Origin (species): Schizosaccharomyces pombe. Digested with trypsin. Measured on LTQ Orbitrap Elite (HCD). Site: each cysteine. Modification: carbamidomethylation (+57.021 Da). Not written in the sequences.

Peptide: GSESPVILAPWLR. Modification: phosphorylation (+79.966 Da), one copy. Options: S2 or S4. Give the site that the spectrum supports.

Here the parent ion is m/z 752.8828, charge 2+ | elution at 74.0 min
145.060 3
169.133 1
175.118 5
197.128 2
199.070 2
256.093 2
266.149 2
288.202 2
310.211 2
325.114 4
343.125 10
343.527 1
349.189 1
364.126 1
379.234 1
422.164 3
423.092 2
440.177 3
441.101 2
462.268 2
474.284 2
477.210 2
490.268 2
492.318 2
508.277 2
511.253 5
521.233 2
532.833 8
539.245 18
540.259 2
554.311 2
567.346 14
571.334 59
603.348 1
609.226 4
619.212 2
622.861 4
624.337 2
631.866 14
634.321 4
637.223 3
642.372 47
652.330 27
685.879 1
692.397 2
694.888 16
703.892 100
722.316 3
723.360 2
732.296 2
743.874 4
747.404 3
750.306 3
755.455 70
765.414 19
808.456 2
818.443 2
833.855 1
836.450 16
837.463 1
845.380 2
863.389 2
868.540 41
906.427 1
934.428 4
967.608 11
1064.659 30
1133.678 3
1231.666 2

The modification sits at S4, so the peptide is GSES[+79.9663]PVILAPWLR. Localization to S4 is in line with b2 at 145.060 and y10 at 1231.666; localization to S2 is not.

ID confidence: very high
Identified fragments:
m/z 145.060: b2
m/z 169.133: internal-PV-28
m/z 175.118: y1
m/z 197.128: internal-PV
m/z 256.093: b3-18
m/z 288.202: y2
m/z 310.211: internal-PVI
m/z 343.125: b4-98
m/z 364.126: internal-S[+79.9663]PV
m/z 423.092: b4-18
m/z 440.177: b5-98
m/z 441.101: b4
m/z 474.284: y3
m/z 477.210: internal-S[+79.9663]PVI
m/z 532.833: y9^2
m/z 539.245: b6-98
m/z 554.311: y4-17
m/z 567.346: y10-98^2
m/z 571.334: y4
m/z 609.226: a6
m/z 619.212: b6-18
m/z 631.866: y11-98^2
m/z 637.223: b6
m/z 642.372: y5
m/z 652.330: b7-98
m/z 703.892: prec-98^2
m/z 722.316: a7
m/z 732.296: b7-18
m/z 743.874: prec-18^2
m/z 750.306: b7
m/z 755.455: y6
m/z 765.414: b8-98
m/z 836.450: b9-98
m/z 845.380: b8-18
m/z 863.389: b8
m/z 868.540: y7
m/z 906.427: a9
m/z 934.428: b9
m/z 967.608: y8
m/z 1064.659: y9
m/z 1133.678: y10-98
m/z 1231.666: y10